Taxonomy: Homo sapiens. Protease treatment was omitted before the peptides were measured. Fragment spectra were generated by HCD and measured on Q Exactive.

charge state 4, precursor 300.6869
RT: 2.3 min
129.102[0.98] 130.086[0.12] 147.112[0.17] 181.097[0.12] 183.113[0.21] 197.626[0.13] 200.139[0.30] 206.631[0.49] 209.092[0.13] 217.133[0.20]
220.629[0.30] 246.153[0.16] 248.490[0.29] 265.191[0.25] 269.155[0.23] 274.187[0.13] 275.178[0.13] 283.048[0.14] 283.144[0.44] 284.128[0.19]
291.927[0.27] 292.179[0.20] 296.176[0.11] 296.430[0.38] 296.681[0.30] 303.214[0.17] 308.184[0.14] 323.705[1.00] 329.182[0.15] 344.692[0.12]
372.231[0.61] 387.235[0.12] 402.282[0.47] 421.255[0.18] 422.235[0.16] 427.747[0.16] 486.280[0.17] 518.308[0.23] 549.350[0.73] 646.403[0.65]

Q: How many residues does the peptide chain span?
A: Peptide length = 10 residues.

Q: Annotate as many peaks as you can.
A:
147.112	y1
303.214	y2
402.282	y3
549.350	y4
275.178	y4²⁺
646.403	y5
323.705	y5²⁺
372.231	y6²⁺
248.490	y6³⁺
200.139	b2
129.102	y1-H2O
130.086	y1-NH3
427.747	y7-H2O²⁺
183.113	b2-NH3
220.629	b4-NH3²⁺
269.155	b5-NH3²⁺
518.308	b9-H2O²⁺
296.430	parent-NH3⁴⁺
329.182	internal AKE
296.681	parent-NH3⁴⁺ iso1

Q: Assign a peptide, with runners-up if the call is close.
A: KAKEPPFVRK (confidence 99%)

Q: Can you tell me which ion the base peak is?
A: That peak, m/z 323.705, is y5²⁺: the last 5 residues (PFVRK), charge 2+.

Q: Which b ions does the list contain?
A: b2.